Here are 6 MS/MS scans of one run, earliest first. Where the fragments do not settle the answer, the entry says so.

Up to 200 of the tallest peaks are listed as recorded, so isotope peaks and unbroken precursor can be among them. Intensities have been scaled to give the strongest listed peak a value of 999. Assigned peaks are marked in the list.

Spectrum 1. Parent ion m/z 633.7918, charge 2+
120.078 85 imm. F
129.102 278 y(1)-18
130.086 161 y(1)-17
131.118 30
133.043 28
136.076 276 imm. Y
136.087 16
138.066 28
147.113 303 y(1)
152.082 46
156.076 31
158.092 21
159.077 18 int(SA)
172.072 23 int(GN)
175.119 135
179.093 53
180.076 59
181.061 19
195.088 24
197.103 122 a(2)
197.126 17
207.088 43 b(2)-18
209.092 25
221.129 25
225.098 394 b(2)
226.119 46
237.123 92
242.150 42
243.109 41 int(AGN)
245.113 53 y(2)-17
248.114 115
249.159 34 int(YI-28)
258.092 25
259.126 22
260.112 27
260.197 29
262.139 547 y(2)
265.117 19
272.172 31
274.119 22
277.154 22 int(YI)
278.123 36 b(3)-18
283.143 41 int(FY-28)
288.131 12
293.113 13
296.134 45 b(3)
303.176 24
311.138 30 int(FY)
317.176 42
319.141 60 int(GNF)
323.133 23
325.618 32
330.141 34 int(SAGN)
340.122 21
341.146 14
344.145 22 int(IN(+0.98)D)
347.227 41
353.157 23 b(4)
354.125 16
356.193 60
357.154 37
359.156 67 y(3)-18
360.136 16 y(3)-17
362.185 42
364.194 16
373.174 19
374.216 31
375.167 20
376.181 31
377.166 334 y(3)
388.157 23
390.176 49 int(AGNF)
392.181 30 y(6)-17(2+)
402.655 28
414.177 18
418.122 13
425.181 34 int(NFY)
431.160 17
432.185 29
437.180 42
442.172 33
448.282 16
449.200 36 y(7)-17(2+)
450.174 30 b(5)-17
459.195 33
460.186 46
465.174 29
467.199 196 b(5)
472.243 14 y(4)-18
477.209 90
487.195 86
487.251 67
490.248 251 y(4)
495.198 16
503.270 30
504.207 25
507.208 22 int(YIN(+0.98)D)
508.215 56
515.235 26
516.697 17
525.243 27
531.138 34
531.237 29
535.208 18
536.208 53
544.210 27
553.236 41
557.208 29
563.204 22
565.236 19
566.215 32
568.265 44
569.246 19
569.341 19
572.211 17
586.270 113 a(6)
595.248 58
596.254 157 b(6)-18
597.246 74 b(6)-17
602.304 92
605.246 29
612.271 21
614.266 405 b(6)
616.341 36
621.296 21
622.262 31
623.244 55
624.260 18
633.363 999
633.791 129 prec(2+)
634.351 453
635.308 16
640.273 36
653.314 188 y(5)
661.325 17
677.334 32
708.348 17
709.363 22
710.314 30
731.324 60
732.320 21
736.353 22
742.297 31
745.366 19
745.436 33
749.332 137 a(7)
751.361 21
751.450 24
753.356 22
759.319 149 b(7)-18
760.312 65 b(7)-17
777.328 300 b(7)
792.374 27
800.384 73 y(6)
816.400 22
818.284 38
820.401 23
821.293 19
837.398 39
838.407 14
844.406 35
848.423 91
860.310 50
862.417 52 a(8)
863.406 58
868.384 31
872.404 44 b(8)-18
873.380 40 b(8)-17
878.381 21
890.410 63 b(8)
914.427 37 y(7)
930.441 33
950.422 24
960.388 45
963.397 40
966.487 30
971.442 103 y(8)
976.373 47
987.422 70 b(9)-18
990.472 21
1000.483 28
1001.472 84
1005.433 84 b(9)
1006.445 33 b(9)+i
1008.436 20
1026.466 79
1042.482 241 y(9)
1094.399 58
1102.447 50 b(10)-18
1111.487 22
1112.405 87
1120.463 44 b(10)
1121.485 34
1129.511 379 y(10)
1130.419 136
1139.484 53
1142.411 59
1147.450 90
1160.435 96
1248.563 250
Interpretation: HSAGNFYIN(+0.98)DK (prob. 0.99)
Mods: deamidation on N9
Theoretical neutral mass: 1265.5677 Da
Share of listed intensity explained: 50%
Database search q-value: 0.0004

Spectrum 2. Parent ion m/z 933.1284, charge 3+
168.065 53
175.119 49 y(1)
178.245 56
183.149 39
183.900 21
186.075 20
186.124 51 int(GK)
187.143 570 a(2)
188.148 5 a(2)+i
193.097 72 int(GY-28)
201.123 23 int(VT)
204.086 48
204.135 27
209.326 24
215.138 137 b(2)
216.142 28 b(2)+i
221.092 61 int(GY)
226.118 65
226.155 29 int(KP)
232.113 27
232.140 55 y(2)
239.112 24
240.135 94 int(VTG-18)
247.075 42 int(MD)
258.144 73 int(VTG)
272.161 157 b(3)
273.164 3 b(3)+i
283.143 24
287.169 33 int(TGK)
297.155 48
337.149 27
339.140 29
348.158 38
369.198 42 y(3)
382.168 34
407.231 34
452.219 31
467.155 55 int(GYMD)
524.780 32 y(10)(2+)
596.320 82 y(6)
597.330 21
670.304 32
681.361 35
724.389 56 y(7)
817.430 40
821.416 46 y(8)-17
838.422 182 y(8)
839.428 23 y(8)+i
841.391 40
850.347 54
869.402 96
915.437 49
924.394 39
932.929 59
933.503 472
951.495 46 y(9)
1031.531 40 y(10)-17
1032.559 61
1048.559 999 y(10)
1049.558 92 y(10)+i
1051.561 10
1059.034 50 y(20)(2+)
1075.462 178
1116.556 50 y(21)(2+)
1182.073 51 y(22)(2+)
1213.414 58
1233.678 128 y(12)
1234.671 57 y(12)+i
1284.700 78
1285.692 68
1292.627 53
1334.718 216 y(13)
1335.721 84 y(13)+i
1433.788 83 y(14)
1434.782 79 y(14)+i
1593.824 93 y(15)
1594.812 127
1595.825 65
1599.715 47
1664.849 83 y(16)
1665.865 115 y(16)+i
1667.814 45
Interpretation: TIGYMDIN(+0.98)SHAC(+57.02)VTGKPINQGGIHGR (prob. 0.50); or TIGYMDINSHAC(+57.02)VTGKPINQGGIHGR via the M+1 peak (prob. 0.40)
The 1 Da shift has two readings: isotope or deamidation.

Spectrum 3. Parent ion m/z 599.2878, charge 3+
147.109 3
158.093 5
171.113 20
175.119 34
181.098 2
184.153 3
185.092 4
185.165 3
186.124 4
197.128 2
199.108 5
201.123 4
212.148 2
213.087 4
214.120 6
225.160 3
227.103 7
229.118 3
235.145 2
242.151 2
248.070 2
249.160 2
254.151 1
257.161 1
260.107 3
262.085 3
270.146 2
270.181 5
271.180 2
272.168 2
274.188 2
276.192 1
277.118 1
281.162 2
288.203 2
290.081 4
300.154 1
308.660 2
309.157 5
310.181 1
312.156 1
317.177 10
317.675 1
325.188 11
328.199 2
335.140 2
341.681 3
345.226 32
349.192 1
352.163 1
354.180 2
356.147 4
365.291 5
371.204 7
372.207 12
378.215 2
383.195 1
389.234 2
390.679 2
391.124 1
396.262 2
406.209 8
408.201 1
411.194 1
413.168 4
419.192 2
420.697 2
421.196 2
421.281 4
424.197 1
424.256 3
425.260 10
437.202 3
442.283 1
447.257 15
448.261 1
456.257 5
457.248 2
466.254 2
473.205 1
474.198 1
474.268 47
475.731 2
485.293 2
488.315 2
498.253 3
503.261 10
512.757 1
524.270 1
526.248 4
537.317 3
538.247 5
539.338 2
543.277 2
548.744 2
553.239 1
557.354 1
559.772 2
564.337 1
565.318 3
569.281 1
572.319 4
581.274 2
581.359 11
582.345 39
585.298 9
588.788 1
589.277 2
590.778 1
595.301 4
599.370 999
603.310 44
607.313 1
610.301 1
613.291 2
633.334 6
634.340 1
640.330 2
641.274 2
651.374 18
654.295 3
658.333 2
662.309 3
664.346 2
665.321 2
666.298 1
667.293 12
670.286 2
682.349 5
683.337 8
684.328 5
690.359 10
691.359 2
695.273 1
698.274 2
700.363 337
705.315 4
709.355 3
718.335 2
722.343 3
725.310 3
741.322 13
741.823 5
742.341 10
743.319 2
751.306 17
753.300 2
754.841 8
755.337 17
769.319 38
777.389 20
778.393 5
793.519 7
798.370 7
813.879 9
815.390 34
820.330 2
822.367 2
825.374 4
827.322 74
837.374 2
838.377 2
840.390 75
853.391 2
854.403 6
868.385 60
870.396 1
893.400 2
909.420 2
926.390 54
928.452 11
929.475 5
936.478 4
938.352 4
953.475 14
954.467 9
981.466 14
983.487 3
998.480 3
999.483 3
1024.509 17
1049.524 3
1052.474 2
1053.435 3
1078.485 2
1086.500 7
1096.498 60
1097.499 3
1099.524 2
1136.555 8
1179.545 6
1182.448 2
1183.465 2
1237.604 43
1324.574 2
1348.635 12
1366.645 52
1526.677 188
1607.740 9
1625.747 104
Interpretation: unassigned

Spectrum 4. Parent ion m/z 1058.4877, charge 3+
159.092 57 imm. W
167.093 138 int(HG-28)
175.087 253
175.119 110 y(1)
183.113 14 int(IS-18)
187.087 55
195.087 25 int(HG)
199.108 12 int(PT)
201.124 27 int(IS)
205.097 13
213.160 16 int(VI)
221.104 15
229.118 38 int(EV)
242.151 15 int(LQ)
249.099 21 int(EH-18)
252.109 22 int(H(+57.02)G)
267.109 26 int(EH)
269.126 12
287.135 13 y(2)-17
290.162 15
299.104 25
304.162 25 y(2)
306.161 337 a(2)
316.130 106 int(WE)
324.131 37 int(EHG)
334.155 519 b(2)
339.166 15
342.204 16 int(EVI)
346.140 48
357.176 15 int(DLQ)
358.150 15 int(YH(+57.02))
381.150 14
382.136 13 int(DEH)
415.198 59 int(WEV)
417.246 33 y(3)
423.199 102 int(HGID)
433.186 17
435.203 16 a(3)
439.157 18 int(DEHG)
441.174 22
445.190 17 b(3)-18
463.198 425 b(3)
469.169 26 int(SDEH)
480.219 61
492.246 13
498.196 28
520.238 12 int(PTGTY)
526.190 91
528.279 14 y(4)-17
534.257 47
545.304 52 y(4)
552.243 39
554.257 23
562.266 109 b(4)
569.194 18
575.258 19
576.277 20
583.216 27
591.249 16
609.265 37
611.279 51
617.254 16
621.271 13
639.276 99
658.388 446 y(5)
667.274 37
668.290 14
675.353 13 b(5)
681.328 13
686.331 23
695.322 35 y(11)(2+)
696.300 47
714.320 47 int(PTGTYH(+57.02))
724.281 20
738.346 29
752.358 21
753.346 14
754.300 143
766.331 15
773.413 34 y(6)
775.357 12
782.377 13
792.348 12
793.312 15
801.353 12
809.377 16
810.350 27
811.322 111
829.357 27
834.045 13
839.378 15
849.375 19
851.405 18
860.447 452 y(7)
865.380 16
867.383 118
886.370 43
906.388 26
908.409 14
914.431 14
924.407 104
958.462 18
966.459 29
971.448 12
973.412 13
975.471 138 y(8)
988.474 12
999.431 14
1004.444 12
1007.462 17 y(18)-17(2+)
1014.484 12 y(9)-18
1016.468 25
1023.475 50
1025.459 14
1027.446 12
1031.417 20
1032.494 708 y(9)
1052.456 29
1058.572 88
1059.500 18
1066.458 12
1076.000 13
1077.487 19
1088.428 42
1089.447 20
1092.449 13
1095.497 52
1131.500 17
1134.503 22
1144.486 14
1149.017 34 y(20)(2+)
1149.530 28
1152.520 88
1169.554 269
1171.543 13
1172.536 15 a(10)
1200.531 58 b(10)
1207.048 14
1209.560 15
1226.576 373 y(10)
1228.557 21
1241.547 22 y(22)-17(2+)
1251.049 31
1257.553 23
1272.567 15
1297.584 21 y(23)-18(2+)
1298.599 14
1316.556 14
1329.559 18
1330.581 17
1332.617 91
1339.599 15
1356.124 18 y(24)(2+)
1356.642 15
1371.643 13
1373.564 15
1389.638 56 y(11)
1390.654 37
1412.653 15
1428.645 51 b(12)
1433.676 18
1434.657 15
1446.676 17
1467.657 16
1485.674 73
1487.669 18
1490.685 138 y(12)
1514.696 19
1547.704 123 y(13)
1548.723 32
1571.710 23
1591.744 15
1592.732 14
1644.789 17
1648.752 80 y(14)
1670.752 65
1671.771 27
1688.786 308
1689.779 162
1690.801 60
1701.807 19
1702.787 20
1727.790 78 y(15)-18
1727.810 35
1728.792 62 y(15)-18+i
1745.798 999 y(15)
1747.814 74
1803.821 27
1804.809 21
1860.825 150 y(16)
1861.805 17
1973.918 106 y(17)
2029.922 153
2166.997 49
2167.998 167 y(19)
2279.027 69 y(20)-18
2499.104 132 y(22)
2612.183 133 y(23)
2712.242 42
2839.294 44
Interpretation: FWEVISDEHGIDPTGTYH(+57.02)GDSDLQLER (prob. 0.70); or anything else (prob. 0.30)

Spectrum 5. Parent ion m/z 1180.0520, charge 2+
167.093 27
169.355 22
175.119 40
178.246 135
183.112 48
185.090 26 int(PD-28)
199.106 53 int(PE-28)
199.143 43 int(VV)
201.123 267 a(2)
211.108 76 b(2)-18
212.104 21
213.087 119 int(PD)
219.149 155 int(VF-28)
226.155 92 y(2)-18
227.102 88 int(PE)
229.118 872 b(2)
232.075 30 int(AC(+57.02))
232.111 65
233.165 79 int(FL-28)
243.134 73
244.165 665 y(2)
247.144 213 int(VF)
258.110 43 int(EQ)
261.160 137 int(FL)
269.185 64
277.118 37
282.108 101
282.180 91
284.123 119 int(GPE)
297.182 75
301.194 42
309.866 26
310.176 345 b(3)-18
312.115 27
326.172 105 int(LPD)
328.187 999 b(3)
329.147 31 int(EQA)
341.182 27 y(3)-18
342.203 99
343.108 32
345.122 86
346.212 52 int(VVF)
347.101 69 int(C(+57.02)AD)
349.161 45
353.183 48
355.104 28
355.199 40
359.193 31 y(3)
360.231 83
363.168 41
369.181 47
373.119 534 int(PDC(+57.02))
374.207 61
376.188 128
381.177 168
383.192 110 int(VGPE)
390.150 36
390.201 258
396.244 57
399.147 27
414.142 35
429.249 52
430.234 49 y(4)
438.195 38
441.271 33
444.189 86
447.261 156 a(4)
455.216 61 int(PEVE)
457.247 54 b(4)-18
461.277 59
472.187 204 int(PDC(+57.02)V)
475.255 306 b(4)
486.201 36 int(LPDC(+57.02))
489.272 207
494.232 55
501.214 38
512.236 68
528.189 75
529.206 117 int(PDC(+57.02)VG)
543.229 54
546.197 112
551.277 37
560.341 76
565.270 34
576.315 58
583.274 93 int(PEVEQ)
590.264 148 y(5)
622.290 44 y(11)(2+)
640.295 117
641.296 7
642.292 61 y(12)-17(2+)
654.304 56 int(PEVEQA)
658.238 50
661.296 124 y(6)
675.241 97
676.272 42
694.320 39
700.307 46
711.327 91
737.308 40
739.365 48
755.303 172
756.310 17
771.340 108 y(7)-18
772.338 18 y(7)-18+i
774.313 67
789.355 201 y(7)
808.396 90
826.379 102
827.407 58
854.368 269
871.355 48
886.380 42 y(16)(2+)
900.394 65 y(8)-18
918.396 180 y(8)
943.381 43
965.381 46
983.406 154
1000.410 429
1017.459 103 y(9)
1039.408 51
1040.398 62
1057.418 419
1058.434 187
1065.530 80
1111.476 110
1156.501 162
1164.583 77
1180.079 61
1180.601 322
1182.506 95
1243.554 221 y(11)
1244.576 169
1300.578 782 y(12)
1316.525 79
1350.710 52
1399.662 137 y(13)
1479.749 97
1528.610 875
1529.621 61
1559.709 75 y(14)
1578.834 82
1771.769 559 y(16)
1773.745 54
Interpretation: EVVFLPDC(+57.02)VGPEVEQAC(+57.02)ADPK (prob. 0.99)
Mods: carbamidomethylation on C8 and carbamidomethylation on C17
Theoretical neutral mass: 2358.0872 Da
Share of listed intensity explained: 53%
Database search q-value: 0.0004

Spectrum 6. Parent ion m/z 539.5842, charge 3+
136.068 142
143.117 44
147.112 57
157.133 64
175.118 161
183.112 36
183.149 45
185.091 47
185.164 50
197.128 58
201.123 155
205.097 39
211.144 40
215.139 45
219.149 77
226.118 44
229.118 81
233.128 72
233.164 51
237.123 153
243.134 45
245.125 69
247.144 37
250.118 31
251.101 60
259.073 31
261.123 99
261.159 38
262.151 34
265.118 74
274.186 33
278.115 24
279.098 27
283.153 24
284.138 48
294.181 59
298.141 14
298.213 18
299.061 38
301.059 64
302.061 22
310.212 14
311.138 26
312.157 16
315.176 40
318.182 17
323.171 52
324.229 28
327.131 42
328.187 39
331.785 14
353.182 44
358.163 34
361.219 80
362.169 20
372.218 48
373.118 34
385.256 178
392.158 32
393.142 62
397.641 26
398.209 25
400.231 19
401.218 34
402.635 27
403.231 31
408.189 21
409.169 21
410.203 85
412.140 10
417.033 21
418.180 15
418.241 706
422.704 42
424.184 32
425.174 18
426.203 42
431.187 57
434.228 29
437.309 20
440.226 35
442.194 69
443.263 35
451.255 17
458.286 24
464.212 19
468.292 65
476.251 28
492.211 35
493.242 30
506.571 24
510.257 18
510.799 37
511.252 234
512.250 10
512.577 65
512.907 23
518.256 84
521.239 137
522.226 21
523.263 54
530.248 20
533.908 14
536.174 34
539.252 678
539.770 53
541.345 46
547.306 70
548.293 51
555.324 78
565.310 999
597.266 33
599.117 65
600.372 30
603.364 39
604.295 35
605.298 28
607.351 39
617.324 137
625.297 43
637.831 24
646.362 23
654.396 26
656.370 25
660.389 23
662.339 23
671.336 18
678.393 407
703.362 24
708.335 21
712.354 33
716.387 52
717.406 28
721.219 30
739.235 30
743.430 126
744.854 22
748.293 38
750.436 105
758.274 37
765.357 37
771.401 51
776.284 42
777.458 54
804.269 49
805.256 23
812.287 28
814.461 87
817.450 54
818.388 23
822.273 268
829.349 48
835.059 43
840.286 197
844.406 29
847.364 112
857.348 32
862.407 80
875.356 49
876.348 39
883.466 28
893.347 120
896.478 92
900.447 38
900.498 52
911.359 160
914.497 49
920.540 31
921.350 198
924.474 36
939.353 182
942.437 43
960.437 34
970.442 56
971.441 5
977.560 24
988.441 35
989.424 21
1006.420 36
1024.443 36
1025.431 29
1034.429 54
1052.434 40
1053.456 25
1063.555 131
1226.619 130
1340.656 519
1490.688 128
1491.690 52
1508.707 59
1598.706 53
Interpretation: not identified

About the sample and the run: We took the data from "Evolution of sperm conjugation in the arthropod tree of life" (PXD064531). The study traces how sperm conjugation evolved across arthropods and uses comparative proteomics of spermatostyles (sperm conjugate structures) from true bugs to test for molecular convergence with beetles. Spermatostyles pooled from several males were prepared in two replicate samples per species, each split into four gel slices. Recorded for this sample: organism: Cuerna striata; material: spermatostyles (pooled from several males); extract: SDS-PAGE gel slice, in-gel tryptic digest; fraction: gel slice 3. Proteins were cut into peptides with trypsin. Note that the instrument was Orbitrap Fusion Lumos.